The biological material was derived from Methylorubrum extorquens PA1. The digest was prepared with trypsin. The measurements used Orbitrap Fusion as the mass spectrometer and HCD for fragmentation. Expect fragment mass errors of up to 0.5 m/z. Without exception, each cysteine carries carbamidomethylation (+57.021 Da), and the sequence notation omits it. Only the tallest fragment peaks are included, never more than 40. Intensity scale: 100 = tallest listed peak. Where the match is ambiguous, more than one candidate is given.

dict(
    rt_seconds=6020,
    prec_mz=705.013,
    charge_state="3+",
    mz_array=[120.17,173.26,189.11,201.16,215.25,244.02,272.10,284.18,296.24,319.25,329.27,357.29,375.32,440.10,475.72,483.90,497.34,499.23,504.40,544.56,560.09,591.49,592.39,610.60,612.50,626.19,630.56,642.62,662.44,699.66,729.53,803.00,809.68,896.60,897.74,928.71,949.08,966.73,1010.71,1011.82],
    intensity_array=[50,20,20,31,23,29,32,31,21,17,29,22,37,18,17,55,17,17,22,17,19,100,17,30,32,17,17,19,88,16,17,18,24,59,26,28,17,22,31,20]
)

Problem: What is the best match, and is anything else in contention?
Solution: STINTMVDQLNSFASEVTR
Probability: 99%

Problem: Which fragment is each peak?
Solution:
120.17	F immonium
189.11	b2
284.18	b3-H2O
296.24	y5 2+
357.29	y3-H2O
375.32	y3
504.40	y4
591.49	y5
592.39	y5 isotope
662.44	y6
729.53	b7-H2O
809.68	y7
896.60	y8
897.74	y8 isotope
1010.71	y9
1011.82	y9 isotope

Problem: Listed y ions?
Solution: y3, y4, y5, y6, y7, y8 and y9.

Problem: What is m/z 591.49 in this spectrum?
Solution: Peak m/z 591.49 -> y5: the last 5 residues (SEVTR), charge 1+.

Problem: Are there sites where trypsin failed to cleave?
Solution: None.

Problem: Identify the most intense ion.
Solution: m/z 591.49: y5, the last 5 residues (SEVTR), charge 1+.